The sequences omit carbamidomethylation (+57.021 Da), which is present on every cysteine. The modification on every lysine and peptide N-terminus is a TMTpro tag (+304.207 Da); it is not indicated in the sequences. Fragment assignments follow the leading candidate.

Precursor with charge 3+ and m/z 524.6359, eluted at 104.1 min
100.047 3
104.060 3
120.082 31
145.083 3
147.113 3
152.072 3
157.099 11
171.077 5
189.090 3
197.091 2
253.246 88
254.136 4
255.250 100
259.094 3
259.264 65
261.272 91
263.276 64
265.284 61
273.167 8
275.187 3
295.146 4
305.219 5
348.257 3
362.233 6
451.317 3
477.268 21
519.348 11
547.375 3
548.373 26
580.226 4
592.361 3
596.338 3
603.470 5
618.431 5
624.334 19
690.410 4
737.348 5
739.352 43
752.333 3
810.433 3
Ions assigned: 451.317 is y1 +K, 548.373 is y2 +P, 362.233 is b1 +G, 477.268 is b2 +D, 624.334 is b3 +F, 739.352 is b4 +D, 596.338 is a3, 120.082 is immonium F
Peptide: GDFDVSVPK (confidence 0.99)
Molecular formula: C59[13C]14H116N12[15N]4O21 | Precursor mass error: +0.4 ppm | Explained intensity: 21% | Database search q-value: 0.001 | Neutral mass: 1570.886 Da | Order taken from the database: V5-V7

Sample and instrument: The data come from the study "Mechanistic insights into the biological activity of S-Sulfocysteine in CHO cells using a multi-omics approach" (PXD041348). Organism: Cricetulus griseus. Digestion protease: trypsin. For these measurements the instrument was timsTOF Pro.